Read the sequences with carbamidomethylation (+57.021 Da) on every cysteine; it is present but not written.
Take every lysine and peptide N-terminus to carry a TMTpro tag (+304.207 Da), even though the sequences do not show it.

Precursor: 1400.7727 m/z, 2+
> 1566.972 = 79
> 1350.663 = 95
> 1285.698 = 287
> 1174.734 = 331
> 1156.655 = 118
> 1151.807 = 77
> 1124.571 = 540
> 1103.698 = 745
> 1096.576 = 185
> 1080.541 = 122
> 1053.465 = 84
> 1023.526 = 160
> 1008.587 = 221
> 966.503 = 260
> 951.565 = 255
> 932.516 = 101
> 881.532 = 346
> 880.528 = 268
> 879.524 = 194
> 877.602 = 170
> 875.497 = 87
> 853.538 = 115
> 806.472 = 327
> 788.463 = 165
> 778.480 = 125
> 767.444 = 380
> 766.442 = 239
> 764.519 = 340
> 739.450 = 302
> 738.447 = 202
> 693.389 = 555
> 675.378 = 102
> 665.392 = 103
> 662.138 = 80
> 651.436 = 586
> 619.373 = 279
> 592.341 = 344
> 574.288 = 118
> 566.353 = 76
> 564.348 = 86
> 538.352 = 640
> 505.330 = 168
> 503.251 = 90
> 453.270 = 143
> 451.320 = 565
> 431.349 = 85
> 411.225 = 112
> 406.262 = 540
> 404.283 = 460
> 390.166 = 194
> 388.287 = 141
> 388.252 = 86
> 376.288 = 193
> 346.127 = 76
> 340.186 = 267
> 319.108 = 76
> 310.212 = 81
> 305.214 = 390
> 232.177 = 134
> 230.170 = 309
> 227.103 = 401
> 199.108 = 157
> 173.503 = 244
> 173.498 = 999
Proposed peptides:
#1 TWTLCGTPEYLAPEIILSK [firm, 99%]
Mods: only the fixed ones
Chemical formula: C117[13C]14H208N24[15N]4O36S
Theoretical neutral mass: 2799.5378 Da
Matched intensity: 57%
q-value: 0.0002
Residues whose order the peaks leave open: P8-E9, Y10-L11, P13-E14
Peak annotations: 199.11 internal-TP | 227.10 internal-PE | 305.21 tag ion | 319.11 internal-CGT | 340.19 internal-PEI | 390.17 internal-PEY | 406.26 b_1 | 411.23 internal-LAPE | 451.32 y_1 | 453.27 internal-PEII | 503.25 internal-PEYL | 538.35 y_2 | 564.35 a_2 | 566.35 internal-PEIIL | 574.29 internal-PEYLA | 592.34 b_2 | 651.44 y_3 | 665.39 a_3 | 675.38 b_3-H2O | 693.39 b_3 | 764.52 y_4 | 778.48 a_4 | 788.46 b_4-H2O | 806.47 b_4 | 877.60 y_5 | 966.50 b_5 | 1023.53 b_6 | 1096.58 a_7 | 1103.70 y_7 | 1124.57 b_7 | 1174.73 y_8 | 1350.66 b_9

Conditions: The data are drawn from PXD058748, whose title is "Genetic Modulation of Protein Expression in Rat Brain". The origin of the sample is Rattus norvegicus. Experimental condition: material: whole brain. Proteolytic enzyme: trypsin. Instrument = Orbitrap Fusion; fragmentation = HCD.